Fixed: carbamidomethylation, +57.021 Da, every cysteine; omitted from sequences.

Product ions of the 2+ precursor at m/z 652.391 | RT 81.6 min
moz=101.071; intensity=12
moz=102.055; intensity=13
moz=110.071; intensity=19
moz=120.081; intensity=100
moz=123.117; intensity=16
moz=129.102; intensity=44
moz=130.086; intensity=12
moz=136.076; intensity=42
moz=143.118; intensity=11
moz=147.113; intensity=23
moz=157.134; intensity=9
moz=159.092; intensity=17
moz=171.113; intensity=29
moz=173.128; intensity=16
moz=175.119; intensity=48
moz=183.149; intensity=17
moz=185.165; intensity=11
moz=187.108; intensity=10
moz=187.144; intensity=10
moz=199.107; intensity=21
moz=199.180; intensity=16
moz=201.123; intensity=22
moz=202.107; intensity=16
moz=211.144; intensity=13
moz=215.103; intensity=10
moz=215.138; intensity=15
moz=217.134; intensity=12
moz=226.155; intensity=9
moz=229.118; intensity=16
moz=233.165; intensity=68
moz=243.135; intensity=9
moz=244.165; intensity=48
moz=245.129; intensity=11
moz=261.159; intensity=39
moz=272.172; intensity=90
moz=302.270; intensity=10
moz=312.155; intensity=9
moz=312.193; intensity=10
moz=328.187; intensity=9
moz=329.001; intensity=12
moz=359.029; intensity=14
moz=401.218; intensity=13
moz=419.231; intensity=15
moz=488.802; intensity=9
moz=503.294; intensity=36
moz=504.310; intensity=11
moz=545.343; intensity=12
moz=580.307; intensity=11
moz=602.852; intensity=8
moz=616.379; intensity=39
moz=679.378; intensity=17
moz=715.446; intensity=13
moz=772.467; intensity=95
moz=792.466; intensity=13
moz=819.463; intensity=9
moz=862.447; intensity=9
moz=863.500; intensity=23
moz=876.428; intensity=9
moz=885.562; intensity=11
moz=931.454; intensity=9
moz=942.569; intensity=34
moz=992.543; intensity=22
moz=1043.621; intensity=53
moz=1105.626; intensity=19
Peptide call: VDIAGHILLQPK (70%)
Neutral mass: 1302.767 Da
Ion assignments:
147.113  y1 +K
244.165  y2 +P
488.802  y9++
545.343  y10++ +I
602.852  y11++ +D
215.103  b2 +VD
328.187  b3 +I
819.463  b8
129.102  y1-H2O
130.086  y1-NH3
226.155  y2-H2O
187.108  a2
101.071  imm Q
110.071  imm H

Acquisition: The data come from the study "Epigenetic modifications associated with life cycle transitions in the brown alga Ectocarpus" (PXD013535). The sample analysed here came from Ectocarpus siliculosus. Experimental condition: strain: Ec32; material: histones from isolated nuclei; extract: acid-extracted histones, SDS-PAGE gel band, protease digest. The protease here was trypsin. Spectra were recorded on Q Exactive HF-X using HCD fragmentation.